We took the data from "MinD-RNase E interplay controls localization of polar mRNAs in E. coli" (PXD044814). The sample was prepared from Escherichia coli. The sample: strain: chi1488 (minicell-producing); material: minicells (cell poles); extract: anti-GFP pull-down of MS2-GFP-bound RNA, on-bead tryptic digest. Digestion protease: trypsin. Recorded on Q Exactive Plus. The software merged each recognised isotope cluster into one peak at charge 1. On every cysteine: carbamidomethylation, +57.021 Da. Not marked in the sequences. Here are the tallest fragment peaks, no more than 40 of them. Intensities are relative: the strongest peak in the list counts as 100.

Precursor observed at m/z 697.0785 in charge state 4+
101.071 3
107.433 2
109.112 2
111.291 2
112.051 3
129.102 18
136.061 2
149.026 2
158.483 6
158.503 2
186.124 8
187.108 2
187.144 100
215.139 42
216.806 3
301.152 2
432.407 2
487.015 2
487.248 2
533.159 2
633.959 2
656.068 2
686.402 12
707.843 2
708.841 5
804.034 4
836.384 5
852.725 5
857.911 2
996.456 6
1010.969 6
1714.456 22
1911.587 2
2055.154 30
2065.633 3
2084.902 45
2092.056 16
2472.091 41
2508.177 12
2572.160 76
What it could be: {"TIVSDGKPQTDNDTGM[Oxidation]ISYKDANGNK": "low, 60%"}
Annotated peaks:
Imm-Q	101.071
y1-H2O	129.102
int. GK	186.124
int. VS	187.108
a2	187.144
b2	215.139
y3-NH3	301.152
y13²⁺	707.843
y9	996.456
y19	2084.902
y23	2472.091